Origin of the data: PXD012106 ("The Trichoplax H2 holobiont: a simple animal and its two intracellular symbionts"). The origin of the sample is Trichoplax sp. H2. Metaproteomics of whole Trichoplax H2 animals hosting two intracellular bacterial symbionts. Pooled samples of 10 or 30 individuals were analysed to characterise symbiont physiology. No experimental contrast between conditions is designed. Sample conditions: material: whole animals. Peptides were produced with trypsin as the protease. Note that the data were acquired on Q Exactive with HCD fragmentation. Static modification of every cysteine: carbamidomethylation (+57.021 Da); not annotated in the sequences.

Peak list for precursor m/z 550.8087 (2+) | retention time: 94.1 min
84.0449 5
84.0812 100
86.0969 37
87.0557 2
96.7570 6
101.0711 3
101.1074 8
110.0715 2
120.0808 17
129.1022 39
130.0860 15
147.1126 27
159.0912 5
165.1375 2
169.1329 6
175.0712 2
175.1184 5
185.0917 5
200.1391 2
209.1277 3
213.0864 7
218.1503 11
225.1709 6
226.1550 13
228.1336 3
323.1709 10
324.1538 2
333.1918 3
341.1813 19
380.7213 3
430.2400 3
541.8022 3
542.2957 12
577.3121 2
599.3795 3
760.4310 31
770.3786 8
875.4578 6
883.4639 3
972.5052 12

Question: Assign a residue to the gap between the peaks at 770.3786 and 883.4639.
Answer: Observed 113.0853, residue mass 113.0841, matched to leucine or isoleucine (L/I).

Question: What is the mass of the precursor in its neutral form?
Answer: 1099.603 Da, i.e. (m/z − 1.00728) × 2.

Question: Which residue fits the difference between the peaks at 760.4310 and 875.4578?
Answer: With a residue mass of 115.0269, aspartate (D) matches the gap of 115.0268.

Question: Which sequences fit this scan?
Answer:
- KPDPFANLAK [99%]

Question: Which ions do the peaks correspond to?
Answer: y1 (147.1126), y2 (218.1503), y7 (760.4310), y7^2 (380.7213), y8 (875.4578), y9 (972.5052), b2 (226.1550), b3 (341.1813), b7 (770.3786), b8 (883.4639), y1-H2O (129.1022), y1-NH3 (130.0860), y2-H2O (200.1391), b2-NH3 (209.1277), b3-H2O (323.1709), b3-NH3 (324.1538), a1 (101.1074), precursor-H2O^2 (541.8022), precursor-NH3^2 (542.2957), internal PD-CO (185.0917), internal PD (213.0864), internal NL (228.1336), imm(K-NH3) (84.0812), imm(L/I) (86.0969), imm(N) (87.0557), imm(F) (120.0808)

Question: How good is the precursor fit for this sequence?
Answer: From the calculated m/z, 550.8086, an error of +0.2 ppm follows.

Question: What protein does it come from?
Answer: Elongation factor 1-gamma (TRIADDRAFT_63207, B3RJK0, Trichoplax adhaerens), residues 287 to 296.

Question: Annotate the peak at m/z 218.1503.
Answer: The ion y2 gives the peak at m/z 218.1503; it corresponds to the last 2 residues (AK), charge 1+.

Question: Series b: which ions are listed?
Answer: b2, b3, b7 and b8.